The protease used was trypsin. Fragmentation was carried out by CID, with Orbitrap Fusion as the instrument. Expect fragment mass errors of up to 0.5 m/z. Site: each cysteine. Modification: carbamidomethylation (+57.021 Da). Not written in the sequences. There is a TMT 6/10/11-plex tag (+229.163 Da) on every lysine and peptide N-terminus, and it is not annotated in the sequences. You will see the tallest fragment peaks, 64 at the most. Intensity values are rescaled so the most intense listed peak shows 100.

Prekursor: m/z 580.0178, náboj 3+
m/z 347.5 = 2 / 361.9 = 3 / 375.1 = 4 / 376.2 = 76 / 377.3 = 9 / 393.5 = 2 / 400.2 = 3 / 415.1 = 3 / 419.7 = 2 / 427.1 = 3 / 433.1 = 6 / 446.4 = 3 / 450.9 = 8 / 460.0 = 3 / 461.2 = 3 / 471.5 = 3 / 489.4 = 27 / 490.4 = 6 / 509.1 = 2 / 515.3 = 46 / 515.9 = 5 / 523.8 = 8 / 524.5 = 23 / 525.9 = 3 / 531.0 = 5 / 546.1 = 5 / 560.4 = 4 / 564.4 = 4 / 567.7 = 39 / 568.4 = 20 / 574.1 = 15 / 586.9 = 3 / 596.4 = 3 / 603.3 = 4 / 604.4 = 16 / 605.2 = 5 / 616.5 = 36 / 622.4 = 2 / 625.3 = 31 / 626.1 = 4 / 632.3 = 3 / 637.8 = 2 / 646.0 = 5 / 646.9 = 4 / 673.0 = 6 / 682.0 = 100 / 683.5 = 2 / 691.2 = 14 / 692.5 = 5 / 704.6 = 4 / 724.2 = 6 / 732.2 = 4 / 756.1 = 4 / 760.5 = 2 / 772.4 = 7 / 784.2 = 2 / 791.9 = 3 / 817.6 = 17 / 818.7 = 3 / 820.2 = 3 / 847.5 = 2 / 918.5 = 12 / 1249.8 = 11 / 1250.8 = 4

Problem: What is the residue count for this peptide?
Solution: The peptide is 11 residues long.

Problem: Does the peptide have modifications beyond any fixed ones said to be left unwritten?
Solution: No, there is none to report.

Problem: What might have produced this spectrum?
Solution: IFLTLTESDLK (prob. 99%)

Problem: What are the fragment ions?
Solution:
376.2 → y1
489.4 → y2
604.4 → y3
691.2 → y4
603.3 → b3
704.6 → b4
817.6 → b5
918.5 → b6
460.0 → b6++
524.5 → b7++
567.7 → b8++
1249.8 → b9
682.0 → b10++
450.9 → b6-H2O++
515.3 → b7-H2O++
616.5 → b9-H2O++
625.3 → b9++ or y9++
574.1 → precursor-H2O+++
377.3 → y1 iso1
605.2 → y3 iso1
818.7 → b5 iso1
1250.8 → b9 iso1

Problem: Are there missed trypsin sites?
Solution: No missed cleavages.

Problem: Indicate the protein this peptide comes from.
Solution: Ankyrin repeat and SAM domain-containing protein 3 (ANKS3, Q6ZW76), residues 455 to 465.

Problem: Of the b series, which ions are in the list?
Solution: b3, b4, b5, b6, b7, b8, b9 and b10.